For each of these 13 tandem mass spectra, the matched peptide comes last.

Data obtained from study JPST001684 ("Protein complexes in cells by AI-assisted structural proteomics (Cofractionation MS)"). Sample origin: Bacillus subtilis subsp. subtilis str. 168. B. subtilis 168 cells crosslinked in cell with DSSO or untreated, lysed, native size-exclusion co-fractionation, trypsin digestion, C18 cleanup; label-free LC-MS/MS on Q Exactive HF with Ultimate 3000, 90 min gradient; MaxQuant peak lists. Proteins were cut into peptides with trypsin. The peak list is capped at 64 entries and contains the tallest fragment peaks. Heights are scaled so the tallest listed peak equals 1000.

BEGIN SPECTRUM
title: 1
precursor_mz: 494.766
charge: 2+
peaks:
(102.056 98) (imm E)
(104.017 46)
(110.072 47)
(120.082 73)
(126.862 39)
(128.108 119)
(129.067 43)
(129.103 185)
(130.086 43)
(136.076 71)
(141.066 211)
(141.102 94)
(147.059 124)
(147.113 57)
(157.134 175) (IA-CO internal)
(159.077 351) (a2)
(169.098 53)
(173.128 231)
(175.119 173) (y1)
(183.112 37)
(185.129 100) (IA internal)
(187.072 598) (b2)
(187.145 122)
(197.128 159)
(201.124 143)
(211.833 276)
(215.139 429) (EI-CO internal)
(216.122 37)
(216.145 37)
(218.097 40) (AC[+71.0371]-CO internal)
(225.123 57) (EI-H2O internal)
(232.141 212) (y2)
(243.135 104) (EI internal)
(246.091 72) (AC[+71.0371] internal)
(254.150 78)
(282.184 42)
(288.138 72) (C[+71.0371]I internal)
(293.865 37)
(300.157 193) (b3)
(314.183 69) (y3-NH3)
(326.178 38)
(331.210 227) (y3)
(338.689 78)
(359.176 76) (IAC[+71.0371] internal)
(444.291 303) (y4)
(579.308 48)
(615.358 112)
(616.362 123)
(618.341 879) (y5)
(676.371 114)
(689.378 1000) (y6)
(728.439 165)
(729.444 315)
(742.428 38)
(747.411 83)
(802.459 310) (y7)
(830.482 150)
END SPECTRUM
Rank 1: GEIAC[+71.0371]IVGR
Assignment confidence: 0.90
Lower-ranked matches: none
From protein: ABC transporter ATP-binding protein YtrE (ytrE, O34392) | Position in protein: 35-43

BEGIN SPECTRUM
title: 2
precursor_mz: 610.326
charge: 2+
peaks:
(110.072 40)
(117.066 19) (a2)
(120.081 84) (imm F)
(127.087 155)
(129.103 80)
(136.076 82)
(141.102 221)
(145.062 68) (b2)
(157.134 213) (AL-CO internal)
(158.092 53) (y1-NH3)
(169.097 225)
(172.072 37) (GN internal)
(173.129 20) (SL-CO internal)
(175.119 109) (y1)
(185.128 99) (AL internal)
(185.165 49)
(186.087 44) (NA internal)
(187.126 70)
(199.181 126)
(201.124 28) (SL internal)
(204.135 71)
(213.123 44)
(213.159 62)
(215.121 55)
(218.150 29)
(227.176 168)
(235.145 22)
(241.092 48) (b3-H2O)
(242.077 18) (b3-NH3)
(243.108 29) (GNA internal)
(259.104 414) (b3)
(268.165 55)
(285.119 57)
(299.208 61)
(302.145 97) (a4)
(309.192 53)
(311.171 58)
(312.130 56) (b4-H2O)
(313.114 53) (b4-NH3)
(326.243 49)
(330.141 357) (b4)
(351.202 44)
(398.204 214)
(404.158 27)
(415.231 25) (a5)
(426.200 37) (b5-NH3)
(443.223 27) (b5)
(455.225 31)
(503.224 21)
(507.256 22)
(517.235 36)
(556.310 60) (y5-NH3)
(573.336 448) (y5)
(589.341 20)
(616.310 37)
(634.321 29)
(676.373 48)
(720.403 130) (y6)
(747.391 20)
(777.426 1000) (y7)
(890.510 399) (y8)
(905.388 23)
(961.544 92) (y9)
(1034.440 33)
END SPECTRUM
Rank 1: SGNALGFPTSLR
Assignment confidence: 0.99
Lower-ranked matches: none
Modifications: none | Calculated mass: 1218.6357 Da | From protein: Histidinol-phosphate aminotransferase (hisC, P17731) | Position in protein: 329-340 | Order not fixed by the main ion series: S1-G2, P8-L11

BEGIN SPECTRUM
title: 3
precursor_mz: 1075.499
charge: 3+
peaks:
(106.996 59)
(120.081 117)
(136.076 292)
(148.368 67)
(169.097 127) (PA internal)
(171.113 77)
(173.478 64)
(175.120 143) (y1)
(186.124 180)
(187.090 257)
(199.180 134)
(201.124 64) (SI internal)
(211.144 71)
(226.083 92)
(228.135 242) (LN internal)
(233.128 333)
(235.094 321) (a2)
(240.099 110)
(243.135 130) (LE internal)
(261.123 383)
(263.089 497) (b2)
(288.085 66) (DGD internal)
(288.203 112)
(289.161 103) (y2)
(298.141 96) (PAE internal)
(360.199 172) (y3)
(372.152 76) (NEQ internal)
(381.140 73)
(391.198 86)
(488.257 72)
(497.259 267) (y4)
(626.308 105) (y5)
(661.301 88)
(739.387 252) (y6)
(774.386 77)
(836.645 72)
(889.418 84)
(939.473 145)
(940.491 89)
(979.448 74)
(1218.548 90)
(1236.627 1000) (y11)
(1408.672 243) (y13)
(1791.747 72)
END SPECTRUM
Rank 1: MMLNEQQADGDIDILEGDPAESIIEHANR
Assignment confidence: 0.90
Lower-ranked matches: none
Modifications: none | Calculated mass: 3223.4762 Da | From protein: Stress response protein NhaX (nhaX, O07552) | Position in protein: 98-126 | Order not fixed by the main ion series: L3-E16, G17-D18, P19-I23

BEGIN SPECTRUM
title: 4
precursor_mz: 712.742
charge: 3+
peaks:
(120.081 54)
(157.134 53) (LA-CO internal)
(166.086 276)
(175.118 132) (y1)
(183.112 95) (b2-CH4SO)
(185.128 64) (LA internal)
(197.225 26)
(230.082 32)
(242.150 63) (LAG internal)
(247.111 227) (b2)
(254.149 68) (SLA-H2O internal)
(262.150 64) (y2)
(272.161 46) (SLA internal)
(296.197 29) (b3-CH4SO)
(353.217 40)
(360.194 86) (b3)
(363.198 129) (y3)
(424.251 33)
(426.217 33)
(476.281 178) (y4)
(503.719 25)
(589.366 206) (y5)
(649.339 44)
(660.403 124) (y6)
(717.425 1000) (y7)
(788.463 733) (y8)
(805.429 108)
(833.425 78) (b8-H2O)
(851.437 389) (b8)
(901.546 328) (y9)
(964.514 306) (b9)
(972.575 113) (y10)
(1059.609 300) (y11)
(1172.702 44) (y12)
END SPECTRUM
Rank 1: VM(+15.99)IYSLAGLLSALAGAILTSR
Assignment confidence: 0.99
Lower-ranked matches: none
Modifications: oxidation on M2 | Calculated mass: 2135.2024 Da | From protein: Ribose import permease protein RbsC (rbsC, P36948) | Position in protein: 221-241 | Order not fixed by the main ion series: V1-M2, Y4-G8

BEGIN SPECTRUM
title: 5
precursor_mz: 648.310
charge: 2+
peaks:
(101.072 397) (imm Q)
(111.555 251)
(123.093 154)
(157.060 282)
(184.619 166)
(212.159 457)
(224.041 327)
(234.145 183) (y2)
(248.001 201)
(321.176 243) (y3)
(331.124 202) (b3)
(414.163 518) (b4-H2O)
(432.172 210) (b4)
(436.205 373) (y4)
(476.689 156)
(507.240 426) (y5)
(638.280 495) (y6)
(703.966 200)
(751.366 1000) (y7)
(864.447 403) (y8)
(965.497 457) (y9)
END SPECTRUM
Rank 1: SDQTILMADSSK
Assignment confidence: 0.99
Lower-ranked matches: none
Modifications: none | Calculated mass: 1294.6075 Da | From protein: Uncharacterized HTH-type transcriptional regulator YulB (yulB, O05261) | Position in protein: 199-210 | Order not fixed by the main ion series: S1-Q3, S11-K12

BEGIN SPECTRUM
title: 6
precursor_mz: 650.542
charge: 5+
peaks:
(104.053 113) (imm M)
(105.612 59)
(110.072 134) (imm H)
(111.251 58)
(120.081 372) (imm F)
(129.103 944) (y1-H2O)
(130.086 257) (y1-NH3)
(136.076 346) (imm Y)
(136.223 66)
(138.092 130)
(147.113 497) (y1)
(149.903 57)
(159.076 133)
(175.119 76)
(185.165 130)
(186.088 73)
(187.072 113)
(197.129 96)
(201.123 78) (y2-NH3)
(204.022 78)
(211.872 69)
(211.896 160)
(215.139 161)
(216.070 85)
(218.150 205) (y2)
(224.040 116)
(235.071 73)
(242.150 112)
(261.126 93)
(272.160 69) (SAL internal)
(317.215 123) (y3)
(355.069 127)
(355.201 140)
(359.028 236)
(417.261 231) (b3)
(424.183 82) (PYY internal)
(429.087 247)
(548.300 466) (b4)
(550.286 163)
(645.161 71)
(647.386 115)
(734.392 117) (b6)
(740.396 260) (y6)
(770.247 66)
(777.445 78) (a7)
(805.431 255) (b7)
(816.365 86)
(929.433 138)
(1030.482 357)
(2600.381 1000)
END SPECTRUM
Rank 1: RFIMVSALQAHNRENWNEALKPYYVAK
Assignment confidence: 0.90
Lower-ranked matches: none
Modifications: none | Calculated mass: 3247.6713 Da | From protein: Uncharacterized sugar epimerase YhfK (yhfK, O07609) | Position in protein: 107-133 | Order not fixed by the main ion series: R1-I3, V5-S6, L8-K21, P22-Y24

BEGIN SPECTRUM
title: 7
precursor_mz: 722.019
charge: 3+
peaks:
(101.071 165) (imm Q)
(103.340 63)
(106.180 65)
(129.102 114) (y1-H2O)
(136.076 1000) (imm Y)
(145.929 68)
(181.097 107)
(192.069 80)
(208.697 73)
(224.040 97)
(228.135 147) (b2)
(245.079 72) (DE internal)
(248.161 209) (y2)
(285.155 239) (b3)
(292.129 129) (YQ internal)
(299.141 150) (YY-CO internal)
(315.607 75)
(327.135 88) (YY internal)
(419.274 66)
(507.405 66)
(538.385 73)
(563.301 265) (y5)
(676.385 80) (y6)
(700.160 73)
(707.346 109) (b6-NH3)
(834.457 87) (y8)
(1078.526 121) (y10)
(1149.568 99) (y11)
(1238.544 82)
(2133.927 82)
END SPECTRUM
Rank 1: INGIYYYQADESALSDITK
Assignment confidence: 0.90
Lower-ranked matches: none
Modifications: none | Calculated mass: 2163.0372 Da | Order not fixed by the main ion series: I1-N2, I4-Q8, D10-E11, S12-A13, S15-I17, T18-K19

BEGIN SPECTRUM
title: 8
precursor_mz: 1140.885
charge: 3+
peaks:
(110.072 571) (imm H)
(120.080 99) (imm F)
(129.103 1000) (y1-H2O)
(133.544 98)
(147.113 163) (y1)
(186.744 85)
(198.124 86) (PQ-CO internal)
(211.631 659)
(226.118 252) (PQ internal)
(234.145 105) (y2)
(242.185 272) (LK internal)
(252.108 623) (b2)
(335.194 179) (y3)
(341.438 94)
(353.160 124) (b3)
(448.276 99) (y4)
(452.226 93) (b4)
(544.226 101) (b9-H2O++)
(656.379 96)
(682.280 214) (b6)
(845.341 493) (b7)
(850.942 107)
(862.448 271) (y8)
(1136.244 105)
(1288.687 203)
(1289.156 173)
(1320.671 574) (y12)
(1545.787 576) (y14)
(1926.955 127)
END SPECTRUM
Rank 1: HNTVDDYPYGGGAGMVLKPQPVFDAVEDLTSK
Assignment confidence: 0.90
Lower-ranked matches: none
Modifications: none | Calculated mass: 3419.6344 Da | From protein: tRNA (guanine-N(1)-)-methyltransferase (trmD, O31741) | Position in protein: 46-77 | Order not fixed by the main ion series: H1-N2, P8-K18, P19-Q20, P21-D24, A25-D28

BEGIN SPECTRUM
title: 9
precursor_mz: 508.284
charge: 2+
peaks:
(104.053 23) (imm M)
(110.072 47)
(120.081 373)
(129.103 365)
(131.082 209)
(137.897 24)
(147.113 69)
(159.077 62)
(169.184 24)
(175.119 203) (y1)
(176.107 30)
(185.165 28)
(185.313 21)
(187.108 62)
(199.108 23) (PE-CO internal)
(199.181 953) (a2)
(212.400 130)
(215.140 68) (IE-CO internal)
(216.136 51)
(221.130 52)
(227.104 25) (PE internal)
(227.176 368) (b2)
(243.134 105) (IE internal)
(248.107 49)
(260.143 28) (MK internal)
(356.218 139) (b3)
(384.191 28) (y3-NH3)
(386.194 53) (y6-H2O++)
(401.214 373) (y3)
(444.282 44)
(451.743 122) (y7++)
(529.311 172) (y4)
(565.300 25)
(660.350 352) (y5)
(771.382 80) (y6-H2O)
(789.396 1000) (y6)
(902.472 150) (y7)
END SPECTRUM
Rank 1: IIEMKPER
Assignment confidence: 0.99
Lower-ranked matches: none
Modifications: none | Calculated mass: 1014.5532 Da | From protein: Aspartokinase 1 (dapG, Q04795) | Position in protein: 118-125 | Order not fixed by the main ion series: P6-E7

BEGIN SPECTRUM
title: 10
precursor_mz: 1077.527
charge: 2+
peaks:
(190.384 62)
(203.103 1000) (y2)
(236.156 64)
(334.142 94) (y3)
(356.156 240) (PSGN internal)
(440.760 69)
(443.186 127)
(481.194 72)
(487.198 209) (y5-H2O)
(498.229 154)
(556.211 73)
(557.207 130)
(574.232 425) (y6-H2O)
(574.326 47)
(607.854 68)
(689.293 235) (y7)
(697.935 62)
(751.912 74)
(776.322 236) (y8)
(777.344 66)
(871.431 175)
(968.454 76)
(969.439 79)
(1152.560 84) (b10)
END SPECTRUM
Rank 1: QLFTEDYALALISPSGNMPS
Assignment confidence: 0.90
Lower-ranked matches: none
Modifications: none | Calculated mass: 2153.0351 Da | From protein: Uncharacterized zinc protease YmxG (ymxG, Q04805) | Position in protein: 390-409 | Order not fixed by the main ion series: Q1-A10, P14-N17, P19-S20

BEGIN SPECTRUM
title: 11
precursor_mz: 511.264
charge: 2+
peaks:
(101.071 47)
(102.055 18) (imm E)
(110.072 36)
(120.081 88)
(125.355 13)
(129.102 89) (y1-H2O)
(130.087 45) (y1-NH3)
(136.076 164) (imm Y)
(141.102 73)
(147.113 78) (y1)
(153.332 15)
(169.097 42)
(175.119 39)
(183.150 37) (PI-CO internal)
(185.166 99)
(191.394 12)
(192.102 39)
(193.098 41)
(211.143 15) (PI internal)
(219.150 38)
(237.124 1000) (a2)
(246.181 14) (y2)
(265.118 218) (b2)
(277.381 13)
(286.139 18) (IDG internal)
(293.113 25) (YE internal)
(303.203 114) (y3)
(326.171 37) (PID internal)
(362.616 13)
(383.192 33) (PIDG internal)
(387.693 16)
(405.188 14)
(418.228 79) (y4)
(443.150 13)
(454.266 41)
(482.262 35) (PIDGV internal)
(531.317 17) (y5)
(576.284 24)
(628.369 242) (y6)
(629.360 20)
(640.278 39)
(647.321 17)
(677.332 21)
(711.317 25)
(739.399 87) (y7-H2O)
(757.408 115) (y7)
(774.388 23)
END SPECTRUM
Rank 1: TYEPIDGVK
Assignment confidence: 0.99
Lower-ranked matches: none
Modifications: none | Calculated mass: 1020.5128 Da | From protein: Ribosome maturation factor RimP (rimP, P32726) | Position in protein: 105-113 | Order not fixed by the main ion series: T1-Y2

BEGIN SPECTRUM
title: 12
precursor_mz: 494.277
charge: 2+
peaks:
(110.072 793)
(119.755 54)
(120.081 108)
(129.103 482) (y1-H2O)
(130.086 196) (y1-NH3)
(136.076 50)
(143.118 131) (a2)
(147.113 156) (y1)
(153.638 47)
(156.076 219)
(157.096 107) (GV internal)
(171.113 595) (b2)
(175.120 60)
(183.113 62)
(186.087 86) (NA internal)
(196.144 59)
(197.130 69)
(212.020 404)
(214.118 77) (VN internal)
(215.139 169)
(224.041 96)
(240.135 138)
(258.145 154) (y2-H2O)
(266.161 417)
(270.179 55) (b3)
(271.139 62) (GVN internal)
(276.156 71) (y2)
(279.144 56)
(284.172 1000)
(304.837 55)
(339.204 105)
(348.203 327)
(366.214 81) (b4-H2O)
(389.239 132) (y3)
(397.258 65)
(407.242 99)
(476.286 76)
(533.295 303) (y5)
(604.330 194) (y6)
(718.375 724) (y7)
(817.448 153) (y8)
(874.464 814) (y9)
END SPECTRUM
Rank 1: IGVNAGSLEK
Assignment confidence: 0.99
Lower-ranked matches: none
Modifications: none | Calculated mass: 986.5397 Da | From protein: 4-hydroxy-3-methylbut-2-en-1-yl diphosphate synthase (flavodoxin) (ispG, P54482) | Position in protein: 134-143 | Order not fixed by the main ion series: G6-S7

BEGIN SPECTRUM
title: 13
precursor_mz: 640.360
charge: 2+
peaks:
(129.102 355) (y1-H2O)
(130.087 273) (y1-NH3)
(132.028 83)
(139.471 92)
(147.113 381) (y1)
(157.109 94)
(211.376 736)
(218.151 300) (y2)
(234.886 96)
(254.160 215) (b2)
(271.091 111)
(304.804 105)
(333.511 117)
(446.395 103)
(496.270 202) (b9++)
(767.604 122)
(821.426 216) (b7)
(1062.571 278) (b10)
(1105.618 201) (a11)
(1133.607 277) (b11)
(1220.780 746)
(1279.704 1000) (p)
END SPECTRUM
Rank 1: RPHLTSELGAAK
Assignment confidence: 0.90
Lower-ranked matches: none
Modifications: none | Calculated mass: 1278.7044 Da | From protein: Putative acyl-CoA dehydrogenase YdbM (ydbM, P96608) | Position in protein: 310-321 | Order not fixed by the main ion series: R1-P2, H3-E7, L8-G9